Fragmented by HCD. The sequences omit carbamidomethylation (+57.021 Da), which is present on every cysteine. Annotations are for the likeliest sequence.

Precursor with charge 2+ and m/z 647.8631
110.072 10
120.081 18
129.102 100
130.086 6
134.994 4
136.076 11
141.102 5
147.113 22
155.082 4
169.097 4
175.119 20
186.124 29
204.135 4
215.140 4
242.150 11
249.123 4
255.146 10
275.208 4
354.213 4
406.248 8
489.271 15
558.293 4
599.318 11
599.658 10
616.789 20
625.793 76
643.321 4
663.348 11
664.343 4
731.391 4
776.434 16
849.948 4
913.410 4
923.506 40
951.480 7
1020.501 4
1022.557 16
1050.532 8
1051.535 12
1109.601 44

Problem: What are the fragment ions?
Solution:
| m/z | ion |
|---|---|
| 147.11 | y1+ |
| 275.21 | y2+ |
| 406.25 | y3+ |
| 663.35 | y5+ |
| 776.43 | y6+ |
| 923.51 | y7+ |
| 1109.60 | y9+ |
| 186.12 | b2+ |
| 129.10 | y1-H2O+ |
| 130.09 | y1-NH3+ |
| 169.10 | b2-NH3+ |
| 255.15 | b3-H2O+ |
| 354.21 | b4-H2O+ |
| 489.27 | int VFLE |
| 120.08 | immonium F |

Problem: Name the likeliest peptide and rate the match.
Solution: GKSVFLEQMKK (prob. 99%)